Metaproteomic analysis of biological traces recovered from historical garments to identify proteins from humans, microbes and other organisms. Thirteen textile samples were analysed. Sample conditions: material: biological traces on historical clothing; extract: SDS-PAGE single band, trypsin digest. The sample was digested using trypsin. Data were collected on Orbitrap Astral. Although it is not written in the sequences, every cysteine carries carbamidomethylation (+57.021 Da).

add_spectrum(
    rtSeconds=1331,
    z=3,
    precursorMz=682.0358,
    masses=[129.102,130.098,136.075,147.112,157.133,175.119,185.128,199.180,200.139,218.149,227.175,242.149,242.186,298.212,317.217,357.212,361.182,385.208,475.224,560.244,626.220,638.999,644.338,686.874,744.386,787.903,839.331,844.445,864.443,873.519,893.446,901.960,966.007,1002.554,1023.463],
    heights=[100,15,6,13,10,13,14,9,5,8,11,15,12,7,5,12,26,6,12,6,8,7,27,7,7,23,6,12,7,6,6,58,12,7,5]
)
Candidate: IKDLSDEQIETLRGEVAK
Certainty: very high, 99%
Lower-ranked matches: nothing close
Chemical formula: C87H150N24O32
Explained intensity: 65%
Cleavages seen: 11 of 17
Order not shown by the fragments: E7-I9, T11-E15
Annotation:
129.10	y1-H2O
901.96	y16++
644.34	y17+++
787.90	y14++
147.11	y1
357.21	b3
966.01	y17++
844.45	y15++
242.19	b2
218.15	y2
1002.55	y9
864.44	b15++
744.39	y13++
686.87	y12++
873.52	y8
893.45	y16-NH3++
200.14	y2-H2O
317.22	y3